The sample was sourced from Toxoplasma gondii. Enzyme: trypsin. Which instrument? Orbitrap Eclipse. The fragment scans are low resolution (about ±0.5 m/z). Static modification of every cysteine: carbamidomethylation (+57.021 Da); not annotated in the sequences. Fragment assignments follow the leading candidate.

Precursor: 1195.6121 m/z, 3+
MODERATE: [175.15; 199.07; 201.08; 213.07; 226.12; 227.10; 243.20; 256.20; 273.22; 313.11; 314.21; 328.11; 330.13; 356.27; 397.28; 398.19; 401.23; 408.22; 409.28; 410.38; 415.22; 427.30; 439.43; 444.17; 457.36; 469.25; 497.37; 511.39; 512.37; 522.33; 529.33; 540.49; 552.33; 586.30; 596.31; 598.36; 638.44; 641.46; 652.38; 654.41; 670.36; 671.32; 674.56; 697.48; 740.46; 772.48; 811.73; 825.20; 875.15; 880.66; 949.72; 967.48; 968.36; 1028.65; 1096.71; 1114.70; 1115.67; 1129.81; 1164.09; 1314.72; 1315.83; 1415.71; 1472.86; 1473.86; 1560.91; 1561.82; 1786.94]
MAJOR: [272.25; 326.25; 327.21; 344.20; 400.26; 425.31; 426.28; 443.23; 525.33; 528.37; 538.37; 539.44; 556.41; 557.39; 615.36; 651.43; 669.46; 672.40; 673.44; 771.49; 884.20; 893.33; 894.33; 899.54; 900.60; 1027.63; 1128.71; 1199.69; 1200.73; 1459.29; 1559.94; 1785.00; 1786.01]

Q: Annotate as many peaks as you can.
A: 175.15 -> y(1); 243.20 -> b(2); 272.25 -> y(2); 326.25 -> b(3)-H2O; 344.20 -> b(3); 400.26 -> y(3); 425.31 -> b(4)-H2O; 443.23 -> b(4); 444.17 -> b(4) M+1; 528.37 -> y(4); 529.33 -> y(4) M+1; 538.37 -> b(5)-H2O; 556.41 -> b(5); 557.39 -> b(5) M+1; 598.36 -> y(5)-NH3; 615.36 -> y(5); 641.46 -> a(6); 651.43 -> b(6)-H2O; 652.38 -> b(6)-H2O M+1; 654.41 -> y(6)-H2O; 669.46 -> b(6); 670.36 -> b(6) M+1; 672.40 -> y(6); 673.44 -> y(6) M+1; 771.49 -> y(7); 772.48 -> y(7) M+1; 893.33 -> y(17)(2+); 899.54 -> y(8); 900.60 -> y(8) M+1; 949.72 -> b(20)(2+); 1027.63 -> y(9); 1028.65 -> y(9) M+1; 1128.71 -> y(10); 1129.81 -> y(10) M+1; 1199.69 -> y(11); 1314.72 -> y(12); 1315.83 -> y(12) M+1; 1415.71 -> y(13); 1472.86 -> y(14); 1473.86 -> y(14) M+1; 1559.94 -> y(15); 1560.91 -> y(15) M+1; 1785.00 -> y(17); 1786.01 -> y(17) M+1

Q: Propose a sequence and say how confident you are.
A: LETVLIPSAAVVATGGSSFPQSGTDATQQVGSQQPR - 99%

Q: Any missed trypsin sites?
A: No missed cleavages.